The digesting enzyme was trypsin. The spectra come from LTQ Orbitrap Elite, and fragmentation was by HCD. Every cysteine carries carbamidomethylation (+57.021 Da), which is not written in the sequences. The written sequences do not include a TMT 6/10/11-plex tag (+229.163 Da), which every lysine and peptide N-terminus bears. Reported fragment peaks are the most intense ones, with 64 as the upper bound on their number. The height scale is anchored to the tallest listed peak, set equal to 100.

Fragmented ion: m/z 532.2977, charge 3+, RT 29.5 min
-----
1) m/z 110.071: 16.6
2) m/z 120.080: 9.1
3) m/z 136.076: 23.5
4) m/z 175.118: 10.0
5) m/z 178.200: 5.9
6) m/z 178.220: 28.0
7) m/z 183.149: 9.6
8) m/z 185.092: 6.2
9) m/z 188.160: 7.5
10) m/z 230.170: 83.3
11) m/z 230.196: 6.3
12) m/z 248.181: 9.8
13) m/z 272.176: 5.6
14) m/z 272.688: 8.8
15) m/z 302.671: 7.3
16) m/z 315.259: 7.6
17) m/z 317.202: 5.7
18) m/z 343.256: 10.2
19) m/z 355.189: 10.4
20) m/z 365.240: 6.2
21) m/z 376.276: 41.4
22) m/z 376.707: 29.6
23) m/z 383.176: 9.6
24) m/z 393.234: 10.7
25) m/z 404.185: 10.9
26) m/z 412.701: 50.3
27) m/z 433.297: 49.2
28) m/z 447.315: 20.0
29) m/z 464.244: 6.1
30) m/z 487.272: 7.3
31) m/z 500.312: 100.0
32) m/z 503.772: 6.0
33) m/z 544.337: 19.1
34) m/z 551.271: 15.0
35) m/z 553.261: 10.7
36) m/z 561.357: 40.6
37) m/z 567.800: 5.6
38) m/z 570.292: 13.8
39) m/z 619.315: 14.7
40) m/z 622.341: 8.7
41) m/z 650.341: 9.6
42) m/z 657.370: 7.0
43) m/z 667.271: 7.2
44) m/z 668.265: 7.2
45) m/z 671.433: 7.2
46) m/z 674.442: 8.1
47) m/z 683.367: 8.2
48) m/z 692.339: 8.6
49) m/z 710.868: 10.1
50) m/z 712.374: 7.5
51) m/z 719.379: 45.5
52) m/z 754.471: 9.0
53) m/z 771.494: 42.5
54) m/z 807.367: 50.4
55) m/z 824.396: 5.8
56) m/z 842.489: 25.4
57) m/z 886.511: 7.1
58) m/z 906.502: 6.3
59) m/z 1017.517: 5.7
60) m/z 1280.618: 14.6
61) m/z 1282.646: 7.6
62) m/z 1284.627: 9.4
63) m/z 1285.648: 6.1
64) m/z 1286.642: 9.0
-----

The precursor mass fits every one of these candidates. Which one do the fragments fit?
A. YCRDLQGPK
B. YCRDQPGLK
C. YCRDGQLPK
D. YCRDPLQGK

YCRDPLQGK, labeled D.

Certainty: 0.99
Marked peaks:
230.17 → cleaved tag
807.37 → b4-NH3
412.70 → b4++
433.30 → y2
771.49 → y5
376.28 → y1
561.36 → y3
136.08 → immonium Y
404.19 → b4-NH3++
553.26 → b2
393.23 → b1
355.19 → b3++
754.47 → y5-NH3
692.34 → b3-NH3
674.44 → y4
365.24 → a1
824.40 → b4